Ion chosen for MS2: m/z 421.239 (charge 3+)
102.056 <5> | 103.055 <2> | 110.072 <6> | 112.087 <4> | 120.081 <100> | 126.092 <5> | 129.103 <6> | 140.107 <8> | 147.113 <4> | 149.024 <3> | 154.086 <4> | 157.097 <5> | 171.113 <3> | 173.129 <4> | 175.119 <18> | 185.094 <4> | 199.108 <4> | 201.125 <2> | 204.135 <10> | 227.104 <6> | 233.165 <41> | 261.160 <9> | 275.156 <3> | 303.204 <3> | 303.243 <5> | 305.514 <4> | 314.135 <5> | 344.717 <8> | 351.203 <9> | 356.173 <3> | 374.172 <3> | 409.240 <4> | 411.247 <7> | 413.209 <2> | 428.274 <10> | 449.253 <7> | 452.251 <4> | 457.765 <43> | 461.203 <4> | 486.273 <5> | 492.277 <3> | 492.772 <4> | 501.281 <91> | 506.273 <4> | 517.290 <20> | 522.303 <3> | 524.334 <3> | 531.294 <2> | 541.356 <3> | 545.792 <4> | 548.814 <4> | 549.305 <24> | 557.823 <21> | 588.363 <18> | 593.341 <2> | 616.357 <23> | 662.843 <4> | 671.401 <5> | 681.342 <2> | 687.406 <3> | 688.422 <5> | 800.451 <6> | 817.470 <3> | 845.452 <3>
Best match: FLSPEFIPRR (high)
PTMs: none
Calculated mass: 1260.6979 Da
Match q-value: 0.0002
From protein: Large ribosomal subunit protein bL19m (MRPL19, P49406)
Residues: 75-84
Species: Homo sapiens
Peaks accounted for:
* 102.056 = imm(E)
* 112.087 = imm(R-NH3)
* 120.081 = imm(F)
* 157.097 = int. SP-CO
* 173.129 = int. LS-CO
* 175.119 = y1
* 185.094 = int. SP
* 199.108 = int. PE-CO
* 201.125 = int. LS
* 227.104 = int. PE
* 233.165 = a2
* 261.160 = b2
* 305.514 = y7^3+
* 314.135 = int. SPE
* 344.717 = y5^2+
* 374.172 = int. PEF
* 409.240 = y6^2+
* 411.247 = y3-NH3
* 428.274 = y3
* 449.253 = y7-NH3^2+
* 457.765 = y7^2+
* 461.203 = int. SPEF
* 492.277 = y8-H2O^2+
* 492.772 = y8-NH3^2+
* 501.281 = y8^2+
* 524.334 = y4-NH3
* 541.356 = y4
* 548.814 = y9-H2O^2+
* 549.305 = y9-NH3^2+
* 557.823 = y9^2+
* 671.401 = y5-NH3
* 688.422 = y5
* 817.470 = y6

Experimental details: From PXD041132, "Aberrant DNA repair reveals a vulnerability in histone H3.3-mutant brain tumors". Source species: Homo sapiens. The sample: strain: U2OS; material: cells (histone gel bands from total extract). The digest was prepared with trypsin. For these measurements the instrument was Q Exactive HF and fragmentation was done by HCD.